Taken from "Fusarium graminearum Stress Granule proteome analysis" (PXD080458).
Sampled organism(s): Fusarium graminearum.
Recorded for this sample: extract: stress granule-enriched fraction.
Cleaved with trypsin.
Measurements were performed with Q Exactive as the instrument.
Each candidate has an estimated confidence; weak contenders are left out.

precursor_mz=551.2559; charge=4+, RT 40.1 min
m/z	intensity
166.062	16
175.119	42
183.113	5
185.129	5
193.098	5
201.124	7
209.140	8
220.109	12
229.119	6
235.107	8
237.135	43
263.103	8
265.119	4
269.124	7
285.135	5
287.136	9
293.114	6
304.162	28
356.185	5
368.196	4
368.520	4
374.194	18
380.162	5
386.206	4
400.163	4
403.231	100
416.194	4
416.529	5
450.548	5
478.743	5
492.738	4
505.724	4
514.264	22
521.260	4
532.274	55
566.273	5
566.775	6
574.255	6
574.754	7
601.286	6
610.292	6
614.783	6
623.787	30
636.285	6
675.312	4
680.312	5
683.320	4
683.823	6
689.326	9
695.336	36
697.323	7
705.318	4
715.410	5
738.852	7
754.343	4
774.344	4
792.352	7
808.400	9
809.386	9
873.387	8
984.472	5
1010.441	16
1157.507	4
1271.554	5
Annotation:
- y1+, 175.119
- y2+, 304.162
- y3+, 403.231
- y4+, 532.274
- y5+, 695.336
- y6+, 809.386
- b2+, 237.135
- b3+, 374.194
- b4+, 521.260
- b5+, 636.285
- b8+, 984.472
- b8++, 492.738
- b9++, 566.273
- b10++, 623.787
- b10+++, 416.194
- b11++, 697.323
- b12++, 754.343
- y2-NH3+, 287.136
- y3-NH3+, 386.206
- y4-H2O+, 514.264
- y6-NH3+, 792.352
- b3-H2O+, 356.185
- b10-H2O++, 614.783
- a2+, 209.140
- int EV-CO, 201.124
- int EV, 229.119
- int FD-CO, 235.107
- int FD, 263.103
- int YE-CO, 265.119
- int HF, 285.135
- int YE, 293.114
- int HFD, 400.163
- b10+++ isotope, 416.529
- b9++ isotope, 566.775
Proposed sequence: VHHFDKGYFDFNYEVER - very strong
Monoisotopic mass: 2200.9967 Da
Mass error: -1.0 ppm
Explained intensity: 73%
From protein: Eukaryotic translation initiation factor 3 subunit I (TIF34, A0A2H3FFC3)
Position in protein: 314-330
Organism: Gibberella zeae
Order taken from the database: V1-H2, K6-Y8